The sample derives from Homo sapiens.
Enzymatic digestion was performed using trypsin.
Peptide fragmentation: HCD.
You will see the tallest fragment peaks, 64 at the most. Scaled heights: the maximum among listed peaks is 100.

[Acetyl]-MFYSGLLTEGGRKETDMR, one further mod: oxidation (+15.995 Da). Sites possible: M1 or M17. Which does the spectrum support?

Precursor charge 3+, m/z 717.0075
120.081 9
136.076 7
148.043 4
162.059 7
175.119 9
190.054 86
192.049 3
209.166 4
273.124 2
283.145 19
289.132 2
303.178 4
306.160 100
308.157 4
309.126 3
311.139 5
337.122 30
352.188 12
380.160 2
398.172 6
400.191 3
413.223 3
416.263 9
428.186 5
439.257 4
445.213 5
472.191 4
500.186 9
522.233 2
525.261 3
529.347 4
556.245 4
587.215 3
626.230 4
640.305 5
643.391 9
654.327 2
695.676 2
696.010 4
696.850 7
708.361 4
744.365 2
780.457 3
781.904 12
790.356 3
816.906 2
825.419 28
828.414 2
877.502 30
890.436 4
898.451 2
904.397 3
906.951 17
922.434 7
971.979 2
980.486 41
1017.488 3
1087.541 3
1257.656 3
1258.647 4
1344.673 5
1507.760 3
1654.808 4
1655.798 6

Modification site M1, peptide [Acetyl]-M[Oxidation]FYSGLLTEGGRKETDMR. For b1 at 190.054, y2 at 306.160 and y17(2+) at 980.486, M1 gives a match and placement on M17 gives none.

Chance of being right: 0.99
Assignments: {"y2": 306.160, "b1": 190.054, "y17(2+)": 980.486, "b2": 337.122, "y15(2+)": 825.419, "int FY-28": 283.145, "y16(2+)": 906.951, "y14(2+)": 781.904, "y1": 175.119, "imm(F)": 120.081, "b3": 500.186, "a1": 162.059, "imm(Y)": 136.076, "y12(2+)": 696.850, "b16(2+)": 922.434, "int FYS": 398.172, "int FY": 311.139, "y11(2+)": 640.305, "a3": 472.191, "b5-18": 626.230, "p-64(3+) isotope": 696.010, "y9(2+)": 525.261, "b4": 587.215, "a2": 309.126, "y15-17(2+)": 816.906, "int FYS-18": 380.160, "b2-64": 273.124, "p-64(3+)": 695.676, "y17-17(2+)": 971.979, "y2-17": 289.132, "y4": 522.233}